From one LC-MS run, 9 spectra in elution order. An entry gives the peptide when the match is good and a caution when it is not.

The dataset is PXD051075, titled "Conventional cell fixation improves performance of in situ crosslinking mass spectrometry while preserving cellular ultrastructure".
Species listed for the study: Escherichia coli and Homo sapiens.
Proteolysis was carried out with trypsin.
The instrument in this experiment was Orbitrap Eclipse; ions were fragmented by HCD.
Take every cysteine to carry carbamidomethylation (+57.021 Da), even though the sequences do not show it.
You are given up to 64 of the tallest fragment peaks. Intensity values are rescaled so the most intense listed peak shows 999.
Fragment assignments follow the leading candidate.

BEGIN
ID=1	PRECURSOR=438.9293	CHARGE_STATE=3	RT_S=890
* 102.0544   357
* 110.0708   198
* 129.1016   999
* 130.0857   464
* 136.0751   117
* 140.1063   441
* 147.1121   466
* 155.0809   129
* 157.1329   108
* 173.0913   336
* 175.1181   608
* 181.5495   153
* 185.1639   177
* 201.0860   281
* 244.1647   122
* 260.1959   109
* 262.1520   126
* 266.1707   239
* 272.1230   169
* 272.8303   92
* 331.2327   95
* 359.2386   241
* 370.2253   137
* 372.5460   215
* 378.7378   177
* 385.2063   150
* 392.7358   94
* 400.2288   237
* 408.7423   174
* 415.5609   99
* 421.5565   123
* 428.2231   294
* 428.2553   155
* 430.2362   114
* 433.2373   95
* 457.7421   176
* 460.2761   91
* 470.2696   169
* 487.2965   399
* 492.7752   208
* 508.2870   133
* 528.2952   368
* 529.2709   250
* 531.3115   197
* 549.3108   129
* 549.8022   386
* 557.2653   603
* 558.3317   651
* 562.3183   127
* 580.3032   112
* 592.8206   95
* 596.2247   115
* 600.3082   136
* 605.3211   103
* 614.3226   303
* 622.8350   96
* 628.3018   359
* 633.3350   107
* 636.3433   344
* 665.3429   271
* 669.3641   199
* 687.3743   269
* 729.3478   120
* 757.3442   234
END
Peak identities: y1 +K = 147.11; y2 +L = 260.20; y3 +A = 331.23; b9^2 = 492.78; b10^2 +A = 528.30; y1-18 = 129.10; y1-17 = 130.09; a1 = 102.05
Proposed peptide: ESVRKAAELALK
Match confidence: probable, 90%
Mods: none | Formula: C57H103N17O18 | Bonds covered: 3 of 11 | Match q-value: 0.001

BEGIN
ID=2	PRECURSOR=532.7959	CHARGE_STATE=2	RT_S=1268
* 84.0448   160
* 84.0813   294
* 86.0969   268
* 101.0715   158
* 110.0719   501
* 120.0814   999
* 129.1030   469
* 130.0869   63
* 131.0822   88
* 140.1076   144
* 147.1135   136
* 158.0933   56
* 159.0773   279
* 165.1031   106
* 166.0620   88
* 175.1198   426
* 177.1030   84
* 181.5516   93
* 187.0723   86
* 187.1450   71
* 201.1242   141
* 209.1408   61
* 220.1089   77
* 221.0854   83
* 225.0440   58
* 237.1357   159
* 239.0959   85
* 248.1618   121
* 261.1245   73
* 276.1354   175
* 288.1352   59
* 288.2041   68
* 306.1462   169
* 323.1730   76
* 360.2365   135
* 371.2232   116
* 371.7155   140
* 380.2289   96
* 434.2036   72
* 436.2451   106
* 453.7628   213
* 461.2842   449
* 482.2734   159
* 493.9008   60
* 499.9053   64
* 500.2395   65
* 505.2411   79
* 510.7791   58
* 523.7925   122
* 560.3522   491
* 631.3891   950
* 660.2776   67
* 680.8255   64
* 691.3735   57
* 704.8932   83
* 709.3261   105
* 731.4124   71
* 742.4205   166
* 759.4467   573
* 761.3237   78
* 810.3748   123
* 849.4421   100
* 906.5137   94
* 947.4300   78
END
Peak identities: y1 +R = 175.12; y3 +GK = 360.24; y4 +T = 461.28; y5 +V = 560.35; y6 +A = 631.39; y7 +Q = 759.45; y7^2 = 380.23; y8 +F = 906.51; y8^2 = 453.76; y9^2 +G = 482.27; b2 +TG = 159.08; b3 +F = 306.15; b4 +Q = 434.20; b5 +A = 505.24; y1-17 = 158.09; y7-17 = 742.42; y7-18^2 = 371.22; y7-17^2 = 371.72; b3-18 = 288.14; a2 = 131.08; precursor-18^2 = 523.79; VT internal = 201.12; FQ internal = 276.14; immonium Q-17 = 84.04; immonium K-17 = 84.08; immonium Q = 101.07; immonium F = 120.08
Proposed peptide: TGFQAVTGKR
Match confidence: confident, 99%
Mods: none | Formula: C46H77N15O14 | Bonds covered: 8 of 9 | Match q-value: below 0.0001

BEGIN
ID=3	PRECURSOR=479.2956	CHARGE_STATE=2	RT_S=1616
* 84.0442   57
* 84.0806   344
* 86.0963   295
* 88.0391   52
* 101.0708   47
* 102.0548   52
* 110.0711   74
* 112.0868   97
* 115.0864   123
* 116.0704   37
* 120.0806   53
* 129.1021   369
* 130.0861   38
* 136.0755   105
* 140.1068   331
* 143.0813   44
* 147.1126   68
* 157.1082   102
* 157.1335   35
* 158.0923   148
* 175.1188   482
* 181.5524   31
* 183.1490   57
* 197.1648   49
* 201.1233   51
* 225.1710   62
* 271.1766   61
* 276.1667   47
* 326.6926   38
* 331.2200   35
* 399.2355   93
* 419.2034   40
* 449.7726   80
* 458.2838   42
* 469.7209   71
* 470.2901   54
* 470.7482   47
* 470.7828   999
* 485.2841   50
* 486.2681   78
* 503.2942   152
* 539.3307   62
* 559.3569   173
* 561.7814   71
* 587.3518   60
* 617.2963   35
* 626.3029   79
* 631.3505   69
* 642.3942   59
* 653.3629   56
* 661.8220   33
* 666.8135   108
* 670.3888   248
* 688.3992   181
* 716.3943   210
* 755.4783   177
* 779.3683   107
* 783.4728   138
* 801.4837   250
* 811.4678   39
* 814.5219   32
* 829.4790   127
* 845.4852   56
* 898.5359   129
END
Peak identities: y1 +R = 175.12; y5 = 559.36; y6 +E = 688.40; b3 +LRE = 399.24; b4 +S = 486.27; b6 +LA = 670.39; b7 +L = 783.47; y1-18 = 157.11; y1-17 = 158.09; y2-17 = 271.18; b6-17 = 653.36; b6-18^2 = 326.69; a6 = 642.39; a7 = 755.48; precursor-18^2 = 470.29; precursor-17^2 = 470.78; SL internal = 201.12; immonium E-18 = 84.04; immonium L/I = 86.10; immonium E = 102.05; immonium R-17 = 112.09
Proposed peptide: LRESLALR
Match confidence: probable, 90%
Alternatives: RLESLALR [unlikely, 10%]
The order of two neighbouring residues is in doubt.
Mods: none | Formula: C41H76N14O12 | Bonds covered: 5 of 7 | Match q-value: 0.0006

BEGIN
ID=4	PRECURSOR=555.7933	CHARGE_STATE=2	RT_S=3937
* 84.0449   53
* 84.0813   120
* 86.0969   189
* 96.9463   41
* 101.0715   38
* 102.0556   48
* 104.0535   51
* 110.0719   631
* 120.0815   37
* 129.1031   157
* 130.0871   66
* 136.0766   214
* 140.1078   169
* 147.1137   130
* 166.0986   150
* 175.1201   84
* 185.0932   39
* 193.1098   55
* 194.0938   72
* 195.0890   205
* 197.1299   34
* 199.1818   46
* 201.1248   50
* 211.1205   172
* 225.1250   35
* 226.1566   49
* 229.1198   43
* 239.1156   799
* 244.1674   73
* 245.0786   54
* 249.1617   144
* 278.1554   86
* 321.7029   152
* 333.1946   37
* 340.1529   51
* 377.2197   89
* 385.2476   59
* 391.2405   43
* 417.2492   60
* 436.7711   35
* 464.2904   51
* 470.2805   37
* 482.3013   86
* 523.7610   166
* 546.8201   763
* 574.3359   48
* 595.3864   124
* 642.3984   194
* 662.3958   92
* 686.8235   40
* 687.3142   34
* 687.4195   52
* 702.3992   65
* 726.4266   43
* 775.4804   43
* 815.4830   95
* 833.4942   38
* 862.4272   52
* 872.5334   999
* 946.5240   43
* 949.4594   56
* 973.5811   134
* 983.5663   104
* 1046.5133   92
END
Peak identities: y1 +R = 175.12; y3 +LE = 417.25; y5 +PK = 642.40; y5^2 = 321.70; b2 +(pyro)-QL = 225.13; b3 +D = 340.15; y6-18^2 = 377.22; a1 = 84.04; a2 = 197.13; immonium K-17 = 84.08; immonium L/I = 86.10; immonium Q = 101.07; immonium E = 102.06
Proposed peptide: (pyro)-QLDEPKLER
Match confidence: probable, 90%
Mods: cyclisation to pyroglutamate on the N-terminus | Formula: C48H79N13O17 | Bonds covered: 5 of 8 | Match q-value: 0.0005

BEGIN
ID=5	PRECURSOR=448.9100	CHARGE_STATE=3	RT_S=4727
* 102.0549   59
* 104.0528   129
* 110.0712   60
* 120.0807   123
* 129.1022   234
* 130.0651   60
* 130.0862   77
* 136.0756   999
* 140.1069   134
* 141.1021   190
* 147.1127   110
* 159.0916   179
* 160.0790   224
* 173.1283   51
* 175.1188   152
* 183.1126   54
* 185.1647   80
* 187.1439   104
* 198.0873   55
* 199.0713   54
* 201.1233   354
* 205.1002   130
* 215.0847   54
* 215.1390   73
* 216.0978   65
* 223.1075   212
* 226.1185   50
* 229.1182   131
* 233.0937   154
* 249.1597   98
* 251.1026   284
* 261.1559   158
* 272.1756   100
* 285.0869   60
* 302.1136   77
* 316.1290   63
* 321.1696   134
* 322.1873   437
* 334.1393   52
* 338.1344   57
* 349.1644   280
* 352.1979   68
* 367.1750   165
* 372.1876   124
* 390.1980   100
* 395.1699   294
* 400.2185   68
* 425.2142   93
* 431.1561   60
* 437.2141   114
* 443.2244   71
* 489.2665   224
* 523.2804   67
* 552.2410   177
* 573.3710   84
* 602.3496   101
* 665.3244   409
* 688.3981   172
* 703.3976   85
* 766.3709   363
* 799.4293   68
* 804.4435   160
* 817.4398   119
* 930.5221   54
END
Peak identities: y1 +R = 175.12; y2 +F = 322.19; y5 +QPR = 703.40; y5^2 = 352.20; y7 +GG = 817.44; y8 +I = 930.52; y9^2 +D = 523.28; a2 = 272.18; immonium F = 120.08; immonium W = 159.09
Proposed peptide: LWDIGGQPRFR
Match confidence: possible, 45%
Alternatives: IWDIGGQPRFR [possible, 45%]
The sequence fits with Ile and with Leu.
Probably co-isolated: AGVNTVTTLVENK, 3+, precursor 449.25. Ions: y1 = 147.11; y2 = 261.16; y3 = 390.20; b5 = 443.22; y4 = 489.27; y5 = 602.35; y7 = 804.44

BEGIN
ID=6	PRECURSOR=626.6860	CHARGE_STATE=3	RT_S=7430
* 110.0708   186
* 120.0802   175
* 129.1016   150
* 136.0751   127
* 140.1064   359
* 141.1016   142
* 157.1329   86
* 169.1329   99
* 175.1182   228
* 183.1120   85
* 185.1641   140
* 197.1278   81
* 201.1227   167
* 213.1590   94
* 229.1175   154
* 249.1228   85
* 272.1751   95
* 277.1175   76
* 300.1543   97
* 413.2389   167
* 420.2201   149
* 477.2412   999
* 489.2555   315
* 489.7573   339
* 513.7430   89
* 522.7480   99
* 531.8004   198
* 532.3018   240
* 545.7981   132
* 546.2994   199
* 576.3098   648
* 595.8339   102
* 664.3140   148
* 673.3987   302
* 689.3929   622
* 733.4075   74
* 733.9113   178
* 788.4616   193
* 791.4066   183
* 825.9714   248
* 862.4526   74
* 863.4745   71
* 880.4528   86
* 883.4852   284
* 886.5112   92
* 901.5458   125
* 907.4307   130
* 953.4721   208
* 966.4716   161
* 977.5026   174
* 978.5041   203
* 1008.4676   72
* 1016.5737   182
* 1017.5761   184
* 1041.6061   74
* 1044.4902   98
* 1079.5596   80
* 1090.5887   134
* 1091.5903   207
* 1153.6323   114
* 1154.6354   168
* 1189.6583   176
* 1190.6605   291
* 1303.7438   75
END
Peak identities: y1 +R = 175.12; y11 = 1189.66; b2 +ID = 229.12; b6 = 689.39; y8-18 = 886.51; a2 = 201.12; immonium F = 120.08
Proposed peptide: IDLSFLIDGSTSIGKRR
Match confidence: probable, 90%
Mods: none | Formula: C82H140N24O26 | Bonds covered: 3 of 16 | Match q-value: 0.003

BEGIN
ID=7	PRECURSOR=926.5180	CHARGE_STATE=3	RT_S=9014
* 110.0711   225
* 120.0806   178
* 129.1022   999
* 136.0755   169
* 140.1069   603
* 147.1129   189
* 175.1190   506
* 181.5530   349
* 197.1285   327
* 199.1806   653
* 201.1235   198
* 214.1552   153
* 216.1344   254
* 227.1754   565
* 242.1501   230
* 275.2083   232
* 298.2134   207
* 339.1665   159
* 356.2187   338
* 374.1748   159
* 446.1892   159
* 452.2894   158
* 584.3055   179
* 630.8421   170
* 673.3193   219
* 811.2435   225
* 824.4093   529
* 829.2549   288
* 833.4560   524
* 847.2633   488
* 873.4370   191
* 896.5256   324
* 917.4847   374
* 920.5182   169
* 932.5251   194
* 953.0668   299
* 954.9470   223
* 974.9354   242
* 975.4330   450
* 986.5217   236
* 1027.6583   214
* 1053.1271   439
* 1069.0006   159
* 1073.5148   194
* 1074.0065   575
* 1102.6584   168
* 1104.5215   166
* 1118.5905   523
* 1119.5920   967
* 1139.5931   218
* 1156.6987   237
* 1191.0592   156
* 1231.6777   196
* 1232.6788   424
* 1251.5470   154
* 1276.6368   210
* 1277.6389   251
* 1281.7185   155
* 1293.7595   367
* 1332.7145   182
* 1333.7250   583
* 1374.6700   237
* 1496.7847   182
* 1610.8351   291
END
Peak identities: y1 +K = 147.11; y2 +K = 275.21; y10 = 1027.66; y11 +E = 1156.70; y12 +H = 1293.76; y18^2 = 896.53; y19^2 +I = 953.07; y21^2 +TV = 1053.13; y22^2 +V = 1102.66; y25^2 +DDQ = 1281.72; b2 +SK = 216.13; b4 +DD = 446.19; b6 +QV = 673.32; b8 +TV = 873.44; b9 +I = 986.52; y1-18 = 129.10; precursor-18^3 = 920.52; ELL internal = 356.22; immonium H = 110.07
Proposed peptide: SKDDQVTVIGAGVTLHEALAAAELLKK
Match confidence: probable, 90%
Mods: none | Formula: C122H209N33O40 | Bonds covered: 11 of 26 | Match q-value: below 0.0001
Probably co-isolated: QLNYTIGEVPISFVDR, 2+, precursor 925.99. Ions: y1 = 175.12; b2 = 242.15; y7 = 833.46; y8 = 932.53; y10 = 1118.59; y11 = 1231.68; y12 = 1332.71

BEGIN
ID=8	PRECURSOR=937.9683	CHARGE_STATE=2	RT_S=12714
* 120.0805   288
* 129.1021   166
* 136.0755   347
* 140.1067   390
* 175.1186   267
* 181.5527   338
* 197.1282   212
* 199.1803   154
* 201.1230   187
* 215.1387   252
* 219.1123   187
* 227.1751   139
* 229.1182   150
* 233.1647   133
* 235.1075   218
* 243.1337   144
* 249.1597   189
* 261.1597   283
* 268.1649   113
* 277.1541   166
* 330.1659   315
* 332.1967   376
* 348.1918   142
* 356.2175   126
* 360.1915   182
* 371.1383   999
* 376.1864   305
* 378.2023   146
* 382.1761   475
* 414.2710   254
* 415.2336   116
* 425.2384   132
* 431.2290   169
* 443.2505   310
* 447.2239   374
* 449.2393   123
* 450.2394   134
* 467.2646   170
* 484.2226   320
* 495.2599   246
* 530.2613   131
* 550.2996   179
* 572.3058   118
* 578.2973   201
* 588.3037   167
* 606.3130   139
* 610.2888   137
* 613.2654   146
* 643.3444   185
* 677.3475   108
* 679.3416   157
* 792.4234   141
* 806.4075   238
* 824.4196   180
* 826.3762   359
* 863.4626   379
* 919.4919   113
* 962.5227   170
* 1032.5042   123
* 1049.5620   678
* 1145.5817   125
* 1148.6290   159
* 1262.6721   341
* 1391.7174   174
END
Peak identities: y1 +R = 175.12; y4 +FLD = 550.30; y5 +E = 679.34; y6 +L = 792.42; y7 +A = 863.46; y8 +V = 962.52; y9 +S = 1049.56; y10 +V = 1148.63; y11 +N = 1262.67; y12 +E = 1391.72; b3 +(pyro)-QMQ = 371.14; b4 +L = 484.22; b5 +E = 613.27; b7 +NV = 826.38; FLD internal = 376.19; immonium F = 120.08
Proposed peptide: (pyro)-QMQLENVSVALEFLDR
Match confidence: confident, 99%
Mods: cyclisation to pyroglutamate on the N-terminus | Formula: C82H131N21O27S | Bonds covered: 11 of 15 | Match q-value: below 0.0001

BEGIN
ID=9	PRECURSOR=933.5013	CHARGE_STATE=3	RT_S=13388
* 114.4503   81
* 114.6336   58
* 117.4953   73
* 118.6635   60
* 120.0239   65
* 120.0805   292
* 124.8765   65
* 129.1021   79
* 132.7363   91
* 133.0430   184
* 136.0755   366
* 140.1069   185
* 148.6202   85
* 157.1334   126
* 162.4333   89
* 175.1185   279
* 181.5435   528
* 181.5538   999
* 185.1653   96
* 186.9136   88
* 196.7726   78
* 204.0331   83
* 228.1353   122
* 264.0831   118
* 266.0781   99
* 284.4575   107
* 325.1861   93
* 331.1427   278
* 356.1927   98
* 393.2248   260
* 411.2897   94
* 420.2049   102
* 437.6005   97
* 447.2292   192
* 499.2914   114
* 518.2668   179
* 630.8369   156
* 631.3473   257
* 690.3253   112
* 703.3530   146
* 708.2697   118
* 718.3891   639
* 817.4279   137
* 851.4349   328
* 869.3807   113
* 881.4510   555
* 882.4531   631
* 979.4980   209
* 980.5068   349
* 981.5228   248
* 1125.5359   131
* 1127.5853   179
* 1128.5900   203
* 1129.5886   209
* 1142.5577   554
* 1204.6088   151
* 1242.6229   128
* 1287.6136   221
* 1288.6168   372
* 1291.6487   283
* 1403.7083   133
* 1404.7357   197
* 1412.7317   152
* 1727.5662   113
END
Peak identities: y1 +R = 175.12; y4 +ANS = 447.23; y5 +A = 518.27; y6 +L = 631.35; y8 +GY = 851.43; y9 +Q = 979.50; y10 +Y = 1142.56; y10-17 = 1125.54; a2 = 157.13; immonium F = 120.08; immonium Y = 136.08
Proposed peptide: ALPFSLVSMLVTQGLVYQGYLAANSR
Match confidence: probable, 90%
Mods: none | Formula: C128H204N32O36S | Bonds covered: 7 of 25 | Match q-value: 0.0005
Probably co-isolated: YFAGNLASGGAAGATSLCFVYPLDFAR, 3+, precursor 932.79. Ions: y3 = 393.22; y6 = 718.39; y7 = 881.45; y9 = 1127.59; y10 = 1287.61